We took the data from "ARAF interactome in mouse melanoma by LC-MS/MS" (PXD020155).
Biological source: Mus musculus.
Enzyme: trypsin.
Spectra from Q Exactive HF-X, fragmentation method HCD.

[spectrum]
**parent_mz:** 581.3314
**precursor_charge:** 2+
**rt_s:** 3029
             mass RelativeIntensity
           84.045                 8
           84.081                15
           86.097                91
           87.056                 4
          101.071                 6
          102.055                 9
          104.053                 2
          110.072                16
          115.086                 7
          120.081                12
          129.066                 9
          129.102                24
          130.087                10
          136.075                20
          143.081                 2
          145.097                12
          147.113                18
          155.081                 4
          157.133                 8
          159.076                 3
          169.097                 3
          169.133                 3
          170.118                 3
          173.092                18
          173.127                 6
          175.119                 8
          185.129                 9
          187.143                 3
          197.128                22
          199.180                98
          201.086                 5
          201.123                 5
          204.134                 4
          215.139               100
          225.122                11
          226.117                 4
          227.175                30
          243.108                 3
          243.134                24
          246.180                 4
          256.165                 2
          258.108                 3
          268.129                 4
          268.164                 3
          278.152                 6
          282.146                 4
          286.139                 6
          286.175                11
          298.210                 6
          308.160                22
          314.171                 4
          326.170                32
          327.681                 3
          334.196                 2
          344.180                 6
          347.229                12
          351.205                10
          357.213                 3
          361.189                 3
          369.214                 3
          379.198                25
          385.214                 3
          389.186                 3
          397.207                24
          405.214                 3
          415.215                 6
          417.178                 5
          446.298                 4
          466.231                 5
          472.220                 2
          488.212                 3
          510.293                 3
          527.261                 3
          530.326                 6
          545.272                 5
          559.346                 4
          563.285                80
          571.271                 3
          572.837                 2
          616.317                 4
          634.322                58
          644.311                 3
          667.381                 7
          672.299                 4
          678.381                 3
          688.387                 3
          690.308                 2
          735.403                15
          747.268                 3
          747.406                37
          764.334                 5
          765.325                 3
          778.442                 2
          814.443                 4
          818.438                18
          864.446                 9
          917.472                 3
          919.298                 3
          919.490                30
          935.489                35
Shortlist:
* LIAEGTMVTVK - secure, 99%
Modified residues: none
Elemental formula: C51H92N12O16S
Error: +0.6 ppm
Bonds covered: 8 of 10
Stretches of unproven order: T6-M7
Peak annotations: {"a2": 199.18, "L/I immonium": 86.10, "y9": 935.49, "b2": 227.18, "y1-H2O": 129.10, "y1": 147.11, "K-NH3 immonium": 84.08, "y7": 735.40, "y3": 347.23, "y1-NH3": 130.09, "y8": 864.45, "E immonium": 102.06, "E-H2O immonium": 84.05, "b3": 298.21, "y2": 246.18, "y4": 446.30, "internal-IAE": 314.17, "y9-H2O": 917.47, "internal-GTMV": 389.19, "y6": 678.38, "internal-AEG": 258.11, "M immonium": 104.05}
Probably mixed in: EITALAPSTMK, charge 2, m/z 581.31; its peaks: b2 243.13, y2 278.15, b3 344.18, y3 379.20, b4 415.22, y4 466.23, y5 563.29, y6 634.32, y7 747.41, y8 818.44, y9 919.49